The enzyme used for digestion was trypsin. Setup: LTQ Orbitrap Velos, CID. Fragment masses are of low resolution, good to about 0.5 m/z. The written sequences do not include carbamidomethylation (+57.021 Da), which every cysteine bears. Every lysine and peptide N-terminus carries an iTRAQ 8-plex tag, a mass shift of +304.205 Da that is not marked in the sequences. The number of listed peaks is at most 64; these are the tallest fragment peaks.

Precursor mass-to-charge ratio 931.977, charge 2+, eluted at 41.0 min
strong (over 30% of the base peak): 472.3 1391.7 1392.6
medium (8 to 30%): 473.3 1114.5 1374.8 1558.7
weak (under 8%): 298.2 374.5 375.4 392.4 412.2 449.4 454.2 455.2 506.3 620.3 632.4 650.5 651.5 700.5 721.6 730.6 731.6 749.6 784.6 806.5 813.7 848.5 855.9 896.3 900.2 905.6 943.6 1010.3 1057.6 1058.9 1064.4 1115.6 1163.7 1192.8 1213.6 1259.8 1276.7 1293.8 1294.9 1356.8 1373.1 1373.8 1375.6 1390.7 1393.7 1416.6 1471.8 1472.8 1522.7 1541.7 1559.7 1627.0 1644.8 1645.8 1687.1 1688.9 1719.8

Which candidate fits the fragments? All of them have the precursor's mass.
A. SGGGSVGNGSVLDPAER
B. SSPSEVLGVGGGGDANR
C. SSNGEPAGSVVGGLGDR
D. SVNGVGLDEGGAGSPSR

The answer is A, SGGGSVGNGSVLDPAER.

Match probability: 0.99
Ion assignments: y4 at 472.3; b13 at 1391.7; b13 M+1 at 1392.6; y4 M+1 at 473.3; b13-NH3 at 1374.8; y11 at 1114.5; b12 at 1276.7; b13-H2O at 1373.8; b11 at 1163.7; y12 at 1213.6; b6 at 749.6; b5 at 650.5; b16 at 1688.9; y11 M+1 at 1115.6; b1 at 392.4; a6 at 721.6; b2 at 449.4; y9 at 943.6; b13-NH3 M+1 at 1375.6; y10 at 1057.6; b15-H2O at 1541.7; y4-NH3 at 455.2